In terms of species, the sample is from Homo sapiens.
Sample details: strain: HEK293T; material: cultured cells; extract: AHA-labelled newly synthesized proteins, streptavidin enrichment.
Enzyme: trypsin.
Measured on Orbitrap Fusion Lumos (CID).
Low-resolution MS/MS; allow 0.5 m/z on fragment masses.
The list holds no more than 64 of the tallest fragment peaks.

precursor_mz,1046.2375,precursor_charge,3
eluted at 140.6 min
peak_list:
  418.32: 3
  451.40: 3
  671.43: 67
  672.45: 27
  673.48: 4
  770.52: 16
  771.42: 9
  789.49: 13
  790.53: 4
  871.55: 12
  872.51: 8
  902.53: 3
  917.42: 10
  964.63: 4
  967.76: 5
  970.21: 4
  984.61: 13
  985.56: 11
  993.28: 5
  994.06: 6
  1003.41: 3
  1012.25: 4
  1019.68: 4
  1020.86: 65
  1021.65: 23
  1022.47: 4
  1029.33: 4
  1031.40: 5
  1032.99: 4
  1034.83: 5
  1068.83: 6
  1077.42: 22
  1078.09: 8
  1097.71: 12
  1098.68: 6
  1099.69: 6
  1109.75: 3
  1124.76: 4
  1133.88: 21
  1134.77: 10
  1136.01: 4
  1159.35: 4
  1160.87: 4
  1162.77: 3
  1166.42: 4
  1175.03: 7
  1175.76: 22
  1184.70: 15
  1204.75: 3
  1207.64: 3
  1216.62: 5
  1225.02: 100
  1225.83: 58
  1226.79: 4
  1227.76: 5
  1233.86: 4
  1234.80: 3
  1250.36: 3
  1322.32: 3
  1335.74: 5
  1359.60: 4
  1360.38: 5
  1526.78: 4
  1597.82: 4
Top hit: [TMTpro]-IQENPGPWGELATDNIILTVPTANLR
Probability: 90%
Other candidates: none
Elemental formula: C134[13C]7H227N35[15N]2O43
Precursor mass error: +0.6 ppm
Species: Homo sapiens
Observed mass: 3135.691 Da
Peak labels:
1225.02	b(20)-H2O^2
671.43	y(6)
1020.86	b(16)^2
672.45	y(6) isotope
1077.42	b(17)^2
1133.88	b(18)^2
770.52	y(7)
789.49	b(4)
984.61	y(9)
871.55	y(8)
1097.71	y(10)
771.42	y(7) isotope
872.51	y(8) isotope
1098.68	y(10) isotope
1360.38	y(25)^2
1233.86	b(20)^2
1124.76	b(18)-H2O^2
790.53	b(4) isotope
418.32	b(1)